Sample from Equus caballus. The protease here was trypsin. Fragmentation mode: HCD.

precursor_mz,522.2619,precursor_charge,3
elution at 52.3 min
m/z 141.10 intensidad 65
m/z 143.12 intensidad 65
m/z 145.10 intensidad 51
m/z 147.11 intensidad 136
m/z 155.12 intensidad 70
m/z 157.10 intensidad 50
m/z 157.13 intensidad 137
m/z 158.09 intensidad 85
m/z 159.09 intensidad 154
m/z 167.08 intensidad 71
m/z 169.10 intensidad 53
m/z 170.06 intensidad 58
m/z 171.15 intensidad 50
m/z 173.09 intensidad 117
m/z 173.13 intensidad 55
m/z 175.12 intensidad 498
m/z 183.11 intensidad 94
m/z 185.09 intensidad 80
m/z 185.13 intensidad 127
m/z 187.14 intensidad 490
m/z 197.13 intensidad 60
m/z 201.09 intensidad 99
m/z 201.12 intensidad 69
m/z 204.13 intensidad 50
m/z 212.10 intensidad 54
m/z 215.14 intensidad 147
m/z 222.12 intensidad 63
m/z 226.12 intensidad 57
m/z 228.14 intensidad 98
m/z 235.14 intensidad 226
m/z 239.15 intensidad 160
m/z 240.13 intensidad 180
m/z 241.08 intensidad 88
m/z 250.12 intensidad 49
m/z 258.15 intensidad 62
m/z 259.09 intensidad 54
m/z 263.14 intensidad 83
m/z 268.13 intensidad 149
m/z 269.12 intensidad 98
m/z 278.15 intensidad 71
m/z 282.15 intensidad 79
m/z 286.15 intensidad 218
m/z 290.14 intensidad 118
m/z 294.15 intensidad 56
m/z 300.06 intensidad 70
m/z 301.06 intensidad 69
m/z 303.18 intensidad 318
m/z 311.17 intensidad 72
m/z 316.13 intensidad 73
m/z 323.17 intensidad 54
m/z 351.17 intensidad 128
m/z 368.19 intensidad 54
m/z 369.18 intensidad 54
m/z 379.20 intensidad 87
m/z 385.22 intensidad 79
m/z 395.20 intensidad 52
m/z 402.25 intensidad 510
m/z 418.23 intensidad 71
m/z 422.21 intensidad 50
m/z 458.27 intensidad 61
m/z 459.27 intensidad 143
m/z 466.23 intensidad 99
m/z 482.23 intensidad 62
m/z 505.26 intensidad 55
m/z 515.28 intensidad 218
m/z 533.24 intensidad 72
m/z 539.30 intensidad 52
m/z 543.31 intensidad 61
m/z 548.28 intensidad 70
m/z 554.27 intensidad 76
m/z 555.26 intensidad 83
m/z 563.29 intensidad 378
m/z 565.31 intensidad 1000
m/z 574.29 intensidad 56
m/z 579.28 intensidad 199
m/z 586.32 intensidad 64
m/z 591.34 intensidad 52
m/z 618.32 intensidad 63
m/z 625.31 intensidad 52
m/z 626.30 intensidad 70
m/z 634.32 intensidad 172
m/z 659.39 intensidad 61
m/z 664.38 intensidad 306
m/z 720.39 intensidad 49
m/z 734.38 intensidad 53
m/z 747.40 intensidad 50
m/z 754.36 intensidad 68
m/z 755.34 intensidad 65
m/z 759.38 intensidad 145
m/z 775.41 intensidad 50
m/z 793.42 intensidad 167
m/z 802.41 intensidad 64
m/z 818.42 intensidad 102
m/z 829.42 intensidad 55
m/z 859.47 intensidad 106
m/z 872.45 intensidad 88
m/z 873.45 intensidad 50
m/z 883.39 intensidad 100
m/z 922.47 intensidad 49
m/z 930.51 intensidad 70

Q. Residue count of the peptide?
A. 12 amino acid residues.

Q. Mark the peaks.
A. 175.12: y1+ | 303.18: y2+ | 402.25: y3+ | 565.31: y4+ | 664.38: y5+ | 793.42: y6+ | 922.47: y7+ | 222.12: b3++ | 158.09: y1-NH3+ | 286.15: y2-NH3+ | 385.22: y3-NH3+ | 548.28: y4-NH3+ | 775.41: y6-H2O+ | 239.15: b2-H2O+ | 240.13: b2-NH3+ | 554.27: b4-H2O+ | 555.26: b4-NH3+ | 625.31: b5-H2O+ | 626.30: b5-NH3+ | 754.36: b6-H2O+ | 755.34: b6-NH3+ | 883.39: b7-H2O+ | 159.09: Imm-W

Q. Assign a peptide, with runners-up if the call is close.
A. QKWEAEEVYVQR (0.99)
Another precursor seems to contribute: M[+15.9949]QKEITALAPSTMK (3+), giving 147.11: y1+ | 278.15: y2+ | 379.20: y3+ | 466.23: y4+ | 533.24: b4+ | 563.29: y5+ | 634.32: y6+